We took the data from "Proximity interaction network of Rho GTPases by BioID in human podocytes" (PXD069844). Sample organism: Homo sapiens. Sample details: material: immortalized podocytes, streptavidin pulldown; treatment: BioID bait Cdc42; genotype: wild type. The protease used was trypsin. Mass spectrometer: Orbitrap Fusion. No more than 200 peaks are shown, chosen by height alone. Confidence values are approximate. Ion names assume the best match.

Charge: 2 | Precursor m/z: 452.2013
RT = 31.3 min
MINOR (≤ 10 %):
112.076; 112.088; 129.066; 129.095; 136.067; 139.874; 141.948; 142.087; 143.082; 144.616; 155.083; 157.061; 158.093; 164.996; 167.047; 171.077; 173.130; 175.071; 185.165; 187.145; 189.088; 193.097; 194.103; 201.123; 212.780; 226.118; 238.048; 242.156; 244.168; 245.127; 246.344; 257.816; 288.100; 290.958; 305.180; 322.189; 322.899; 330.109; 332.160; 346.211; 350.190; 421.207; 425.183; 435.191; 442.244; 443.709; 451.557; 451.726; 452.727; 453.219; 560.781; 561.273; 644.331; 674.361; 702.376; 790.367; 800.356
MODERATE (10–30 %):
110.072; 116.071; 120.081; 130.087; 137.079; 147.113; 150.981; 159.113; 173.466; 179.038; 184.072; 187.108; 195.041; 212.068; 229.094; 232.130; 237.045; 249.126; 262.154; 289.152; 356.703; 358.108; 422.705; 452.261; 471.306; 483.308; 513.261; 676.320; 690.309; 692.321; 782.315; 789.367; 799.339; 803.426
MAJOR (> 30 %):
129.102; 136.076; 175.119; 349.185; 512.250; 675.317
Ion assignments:
ion	m/z
y1+ +R	175.119
y2+ +S	262.154
y3+ +S	349.185
y4+ +Y	512.250
y5+ +Y	675.317
y6+ +N	789.367
b2+ +NN	229.094
y1-NH3+	158.093
y2-NH3+	245.127
y3-NH3+	332.160
b2-NH3+	212.068
imm. R-NH3	112.088
imm. Y	136.076
imm. Y 13C	137.079
y3+ 13C	350.190
y5+ 13C	676.320
y6+ 13C	790.367
Rank 1: NNYYSSR
Match confidence: near certain, 99%
Share of listed intensity explained: 36%
Bonds covered: 6 of 6
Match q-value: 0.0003
Species: Homo sapiens
Observed mass: 902.388 Da
Order not shown by the fragments: none